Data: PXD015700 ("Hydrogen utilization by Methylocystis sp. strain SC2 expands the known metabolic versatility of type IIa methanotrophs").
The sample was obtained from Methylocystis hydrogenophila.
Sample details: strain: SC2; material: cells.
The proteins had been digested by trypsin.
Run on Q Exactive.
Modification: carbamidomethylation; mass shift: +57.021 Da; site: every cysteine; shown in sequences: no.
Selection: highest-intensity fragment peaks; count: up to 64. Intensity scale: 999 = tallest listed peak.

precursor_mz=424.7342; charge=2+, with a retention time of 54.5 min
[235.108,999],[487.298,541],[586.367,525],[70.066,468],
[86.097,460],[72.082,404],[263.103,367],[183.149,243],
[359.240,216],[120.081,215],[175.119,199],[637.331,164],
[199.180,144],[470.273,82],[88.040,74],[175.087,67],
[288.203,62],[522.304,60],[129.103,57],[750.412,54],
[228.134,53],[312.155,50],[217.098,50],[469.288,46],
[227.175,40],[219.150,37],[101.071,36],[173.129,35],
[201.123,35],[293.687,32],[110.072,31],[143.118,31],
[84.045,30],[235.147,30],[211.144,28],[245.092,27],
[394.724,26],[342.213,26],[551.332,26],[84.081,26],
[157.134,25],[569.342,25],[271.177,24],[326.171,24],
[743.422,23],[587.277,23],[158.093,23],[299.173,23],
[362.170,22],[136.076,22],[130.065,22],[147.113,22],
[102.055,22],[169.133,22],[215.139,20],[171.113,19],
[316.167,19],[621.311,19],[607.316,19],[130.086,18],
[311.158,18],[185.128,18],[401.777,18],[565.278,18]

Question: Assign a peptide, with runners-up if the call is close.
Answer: DFVQALR
Confidence in the match: 98%

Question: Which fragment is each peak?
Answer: [(72.082, "imm V"), (84.045, "imm Q-NH3"), (86.097, "imm L/I"), (88.040, "a1"), (101.071, "imm Q"), (120.081, "imm F"), (157.134, "int AL-CO"), (158.093, "y1-NH3"), (175.119, "y1"), (185.128, "int AL"), (228.134, "int VQ"), (235.108, "a2"), (245.092, "b2-H2O"), (263.103, "b2"), (271.177, "y2-NH3"), (288.203, "y2"), (293.687, "y5++"), (299.173, "int VQA"), (342.213, "y3-NH3"), (359.240, "y3"), (362.170, "b3"), (469.288, "y4-H2O"), (470.273, "y4-NH3"), (487.298, "y4"), (569.342, "y5-NH3"), (586.367, "y5")]

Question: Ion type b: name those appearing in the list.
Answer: b2 and b3.

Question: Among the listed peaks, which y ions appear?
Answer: y1, y2, y3, y4 and y5.

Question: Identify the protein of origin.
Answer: Orotate phosphoribosyltransferase (pyrE, A0A9W6GV41, Methylocystis echinoides), residues 140 to 146; the same sequence is also encoded elsewhere (other genes: 1).

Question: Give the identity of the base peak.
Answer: At m/z 235.108: a2, corresponding to the first 2 residues (DF), charge 1+, minus CO.